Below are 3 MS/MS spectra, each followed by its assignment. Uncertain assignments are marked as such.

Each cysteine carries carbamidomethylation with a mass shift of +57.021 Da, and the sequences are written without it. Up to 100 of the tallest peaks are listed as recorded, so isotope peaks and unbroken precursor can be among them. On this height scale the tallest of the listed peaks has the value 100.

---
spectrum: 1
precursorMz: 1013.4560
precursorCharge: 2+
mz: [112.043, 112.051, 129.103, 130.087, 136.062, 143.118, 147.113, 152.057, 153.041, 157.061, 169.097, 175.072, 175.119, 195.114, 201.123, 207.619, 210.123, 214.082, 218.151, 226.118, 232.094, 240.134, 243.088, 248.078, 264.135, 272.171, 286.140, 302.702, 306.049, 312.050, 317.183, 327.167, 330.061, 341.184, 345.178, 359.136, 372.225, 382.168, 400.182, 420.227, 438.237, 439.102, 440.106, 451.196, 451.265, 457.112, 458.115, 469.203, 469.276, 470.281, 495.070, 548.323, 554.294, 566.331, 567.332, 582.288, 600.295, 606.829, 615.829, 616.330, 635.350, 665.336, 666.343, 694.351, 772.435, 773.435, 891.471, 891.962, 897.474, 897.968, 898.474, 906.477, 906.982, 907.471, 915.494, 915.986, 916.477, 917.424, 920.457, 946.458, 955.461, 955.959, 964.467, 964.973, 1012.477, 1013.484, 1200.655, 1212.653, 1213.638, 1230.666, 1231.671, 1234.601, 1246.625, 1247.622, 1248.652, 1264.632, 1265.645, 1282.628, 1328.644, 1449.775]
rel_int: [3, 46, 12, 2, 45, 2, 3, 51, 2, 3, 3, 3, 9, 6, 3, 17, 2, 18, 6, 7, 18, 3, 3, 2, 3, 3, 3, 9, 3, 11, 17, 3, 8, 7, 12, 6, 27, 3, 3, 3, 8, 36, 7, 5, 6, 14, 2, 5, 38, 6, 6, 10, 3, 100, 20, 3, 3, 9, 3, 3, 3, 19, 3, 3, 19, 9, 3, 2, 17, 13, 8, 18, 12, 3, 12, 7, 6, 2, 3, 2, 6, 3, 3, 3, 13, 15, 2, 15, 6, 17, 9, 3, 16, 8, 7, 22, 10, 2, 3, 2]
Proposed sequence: SSGLS[+79.9663]SVPASRPSS[+79.9663]PPPGAK [0.50]; or SSGLSS[+79.9663]VPASRPSS[+79.9663]PPPGAK [0.35]; or SSGLS[+79.9663]SVPASRPS[+79.9663]SPPPGAK [0.05]
The site of the modification is ambiguous.
Protein match: Nitrogen catabolic enzyme regulatory protein (nit-2, P19212)
Fragment assignments (best match):
129.103	y1-H2O
130.087	y1-NH3
147.113	y1
157.061	b2-H2O
175.072	b2
201.123	y2-NH3
214.082	b3-H2O
218.151	y2
226.118	internal PGA
232.094	b3
317.183	a4
327.167	b4-H2O
345.178	b4
372.225	y4
420.227	internal PPPGA
469.276	y5
470.281	y5 isotope
566.331	y6
567.332	y6 isotope
600.295	b7-H3PO4
615.829	y13-H3PO4++
616.330	y13-H3PO4++ isotope
635.350	y7-H3PO4
917.424	y9
964.467	p-H3PO4++
964.973	p-H3PO4++ isotope
1230.666	y13-H3PO4
1231.671	y13-H3PO4 isotope
1328.644	y13

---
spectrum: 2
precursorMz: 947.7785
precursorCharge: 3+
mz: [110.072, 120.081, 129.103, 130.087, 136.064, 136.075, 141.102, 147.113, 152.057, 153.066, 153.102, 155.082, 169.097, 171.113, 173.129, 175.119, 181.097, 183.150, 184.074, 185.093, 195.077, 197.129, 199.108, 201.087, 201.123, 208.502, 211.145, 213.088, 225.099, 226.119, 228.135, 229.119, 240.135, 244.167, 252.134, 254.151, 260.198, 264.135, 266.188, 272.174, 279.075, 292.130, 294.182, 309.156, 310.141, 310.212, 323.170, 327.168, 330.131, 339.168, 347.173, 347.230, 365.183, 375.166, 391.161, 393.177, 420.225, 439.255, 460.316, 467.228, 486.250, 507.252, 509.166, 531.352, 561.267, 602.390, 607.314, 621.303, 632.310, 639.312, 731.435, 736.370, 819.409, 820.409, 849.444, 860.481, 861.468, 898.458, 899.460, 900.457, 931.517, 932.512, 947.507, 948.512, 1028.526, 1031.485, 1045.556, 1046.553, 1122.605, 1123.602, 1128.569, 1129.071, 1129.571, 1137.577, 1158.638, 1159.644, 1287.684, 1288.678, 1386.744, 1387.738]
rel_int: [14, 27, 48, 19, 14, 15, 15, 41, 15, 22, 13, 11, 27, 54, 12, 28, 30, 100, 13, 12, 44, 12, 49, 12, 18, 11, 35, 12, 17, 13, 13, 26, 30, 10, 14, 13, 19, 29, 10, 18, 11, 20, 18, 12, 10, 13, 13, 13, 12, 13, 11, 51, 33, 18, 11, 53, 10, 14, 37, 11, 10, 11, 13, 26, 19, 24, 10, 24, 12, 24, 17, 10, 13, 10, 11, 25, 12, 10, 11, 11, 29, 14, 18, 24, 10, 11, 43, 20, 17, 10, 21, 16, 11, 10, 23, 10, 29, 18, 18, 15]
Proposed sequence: [+42.0106]-ST[+79.9663]PTPAASGTAT[+79.9663]PIVELNAEEAALSLK [0.30]; or [+42.0106]-ST[+79.9663]PTPAAS[+79.9663]GTATPIVELNAEEAALSLK [0.25]; or [+42.0106]-STPT[+79.9663]PAASGTAT[+79.9663]PIVELNAEEAALSLK [0.10]; or [+42.0106]-STPT[+79.9663]PAAS[+79.9663]GTATPIVELNAEEAALSLK [0.10]
The site of the modification is ambiguous.
Fragment assignments (best match):
129.103	y1-H2O
130.087	y1-NH3
147.113	y1
213.088	b2-H3PO4
240.135	internal PAA
260.198	y2
310.141	b3-H3PO4
310.212	internal PIV
327.168	internal PAAS
330.131	internal AEE
347.230	y3
439.255	internal PIVE
460.316	y4
509.166	b4
531.352	y5
602.390	y6
731.435	y7
860.481	y8
931.517	y9
932.512	y9 isotope
1028.526	y10-NH3
1045.556	y10
1046.553	y10 isotope
1158.638	y11
1159.644	y11 isotope
1287.684	y12
1288.678	y12 isotope
1386.744	y13
1387.738	y13 isotope

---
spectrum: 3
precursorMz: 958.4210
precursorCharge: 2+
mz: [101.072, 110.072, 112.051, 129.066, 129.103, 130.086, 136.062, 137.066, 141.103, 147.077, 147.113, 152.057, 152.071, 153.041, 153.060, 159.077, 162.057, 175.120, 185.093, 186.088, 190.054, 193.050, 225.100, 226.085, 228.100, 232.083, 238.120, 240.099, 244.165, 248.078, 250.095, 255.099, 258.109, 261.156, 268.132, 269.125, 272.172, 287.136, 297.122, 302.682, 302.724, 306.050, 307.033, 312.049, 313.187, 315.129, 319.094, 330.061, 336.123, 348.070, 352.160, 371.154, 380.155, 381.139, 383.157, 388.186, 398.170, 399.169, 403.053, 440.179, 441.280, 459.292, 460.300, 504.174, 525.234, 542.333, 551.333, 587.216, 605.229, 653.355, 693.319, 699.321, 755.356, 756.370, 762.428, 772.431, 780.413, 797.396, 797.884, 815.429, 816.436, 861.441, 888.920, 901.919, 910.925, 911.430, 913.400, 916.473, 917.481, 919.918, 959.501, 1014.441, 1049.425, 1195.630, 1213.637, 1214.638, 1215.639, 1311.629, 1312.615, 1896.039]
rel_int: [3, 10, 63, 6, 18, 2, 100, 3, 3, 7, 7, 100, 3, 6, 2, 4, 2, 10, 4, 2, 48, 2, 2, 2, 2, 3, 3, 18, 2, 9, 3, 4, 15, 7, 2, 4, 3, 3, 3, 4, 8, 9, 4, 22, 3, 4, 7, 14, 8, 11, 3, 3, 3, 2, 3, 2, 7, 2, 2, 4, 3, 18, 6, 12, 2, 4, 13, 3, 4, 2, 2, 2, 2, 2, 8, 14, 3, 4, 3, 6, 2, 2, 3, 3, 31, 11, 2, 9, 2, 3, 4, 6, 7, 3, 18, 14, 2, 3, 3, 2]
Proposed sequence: [+42.0106]-M[+15.9949]EQGTPSITGSET[+79.9663]PSKK [0.90]; or [+42.0106]-M[+15.9949]EQGTPSITGS[+79.9663]ETPSKK [0.05]
The site of the modification is ambiguous.
Modifications: acetylation on the N-terminus, oxidation on M1 and phosphorylation on T13
Calculated mass: 1914.8282 Da
Cleavages seen: 8 of 16
Protein match: Short chain dehydrogenase/reductase (NCU00148, Q7RXR0)
Fragment assignments (best match):
101.072	imm(Q)
129.103	y1-H2O
130.086	y1-NH3
147.113	y1
162.057	a1
190.054	b1
255.099	b2-CH4SO
319.094	b2
383.157	b3-CH4SO
440.179	b4-CH4SO
441.280	y4-H2O
459.292	y4
460.300	y4 isotope
504.174	b4
542.333	y5-H3PO4
587.216	b5-H2O
605.229	b5
815.429	y8-H3PO4
816.436	y8-H3PO4 isotope
913.400	y8
916.473	y9-H3PO4
917.481	y9-H3PO4 isotope
1014.441	y9
1213.637	y12-H3PO4
1214.638	y12-H3PO4 isotope
1215.639	y12-H3PO4 2nd isotope
1311.629	y12

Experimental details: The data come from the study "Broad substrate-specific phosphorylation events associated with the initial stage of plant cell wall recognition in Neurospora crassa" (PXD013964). Sampled organism(s): Neurospora crassa. Enzyme used for proteolysis: trypsin. Instrument used: Q Exactive.